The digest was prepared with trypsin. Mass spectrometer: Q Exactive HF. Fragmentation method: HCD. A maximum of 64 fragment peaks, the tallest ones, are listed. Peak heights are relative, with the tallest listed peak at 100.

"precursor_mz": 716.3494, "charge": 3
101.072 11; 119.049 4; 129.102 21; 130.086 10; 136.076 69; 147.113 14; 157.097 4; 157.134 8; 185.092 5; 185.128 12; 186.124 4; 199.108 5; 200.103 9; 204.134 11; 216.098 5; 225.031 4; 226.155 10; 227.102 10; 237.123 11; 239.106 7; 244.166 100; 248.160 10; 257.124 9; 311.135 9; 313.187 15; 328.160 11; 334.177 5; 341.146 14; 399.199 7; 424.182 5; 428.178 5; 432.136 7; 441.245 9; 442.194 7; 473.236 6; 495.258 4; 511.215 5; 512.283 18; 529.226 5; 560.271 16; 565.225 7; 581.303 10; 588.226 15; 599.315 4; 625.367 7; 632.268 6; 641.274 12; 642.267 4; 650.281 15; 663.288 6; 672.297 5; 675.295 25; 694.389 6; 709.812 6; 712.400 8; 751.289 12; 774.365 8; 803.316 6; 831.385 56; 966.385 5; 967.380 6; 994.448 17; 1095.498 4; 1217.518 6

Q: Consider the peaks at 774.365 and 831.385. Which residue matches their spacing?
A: Difference 57.020, in line with glycine (G) (residue mass 57.021).

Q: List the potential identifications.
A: IAQQALSPENTYGVDSGGDPK (0.99)

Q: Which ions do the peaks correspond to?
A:
  101.072 immonium Q
  129.102 y_1-H2O
  130.086 y_1-NH3
  136.076 immonium Y
  147.113 y_1
  157.097 int. GV
  157.134 a_2
  185.092 int. SP
  185.128 b_2
  199.108 int. PE-CO
  200.103 int. AQ
  216.098 int. NT
  226.155 y_2-H2O
  227.102 int. PE
  237.123 y_5²⁺
  244.166 y_2
  257.124 int. QQ
  313.187 b_3
  328.160 int. AQQ
  341.146 int. PEN
  399.199 int. AQQA
  428.178 int. SPEN
  441.245 b_4
  442.194 int. PENT
  473.236 y_5
  495.258 b_5-NH3
  512.283 b_5
  560.271 y_6
  625.367 b_6
  675.295 y_7
  694.389 b_7-H2O
  709.812 y_14-NH3²⁺
  712.400 b_7
  774.365 y_8
  831.385 y_9
  994.448 y_10
  1095.498 y_11

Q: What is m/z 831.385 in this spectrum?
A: Peak at m/z 831.385, assigned y_9: the last 9 residues (GVDSGGDPK), charge 1+.

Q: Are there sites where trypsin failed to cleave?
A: No site was missed.

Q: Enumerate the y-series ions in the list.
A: y1, y2, y5, y6, y7, y8, y9, y10 and y11.